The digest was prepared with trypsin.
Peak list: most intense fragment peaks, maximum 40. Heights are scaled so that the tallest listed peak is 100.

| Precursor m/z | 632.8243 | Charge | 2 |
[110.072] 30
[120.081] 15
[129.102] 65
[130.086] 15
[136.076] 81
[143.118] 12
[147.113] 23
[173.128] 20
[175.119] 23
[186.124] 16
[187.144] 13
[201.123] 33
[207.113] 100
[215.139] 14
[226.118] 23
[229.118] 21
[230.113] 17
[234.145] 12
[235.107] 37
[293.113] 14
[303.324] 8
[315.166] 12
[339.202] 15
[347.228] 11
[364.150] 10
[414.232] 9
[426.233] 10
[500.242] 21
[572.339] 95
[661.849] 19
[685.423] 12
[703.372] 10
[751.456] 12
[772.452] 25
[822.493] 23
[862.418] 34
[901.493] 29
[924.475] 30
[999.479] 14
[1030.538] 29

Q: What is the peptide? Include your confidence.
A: AYEESLPQLSK
Posterior probability: 0.99
Alternatives: -

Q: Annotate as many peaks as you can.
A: 207.113 a2; 572.339 y5; 136.076 immonium Y; 129.102 y1-H2O; 235.107 b2; 201.123 internal SL; 1030.538 y9; 901.493 y8; 772.452 y7; 226.118 internal PQ; 147.113 y1; 173.128 internal SL-CO; 339.202 internal LPQ; 130.086 y1-NH3; 293.113 internal YE; 685.423 y6; 234.145 y2; 347.228 y3; 364.150 b3; 426.233 internal SLPQ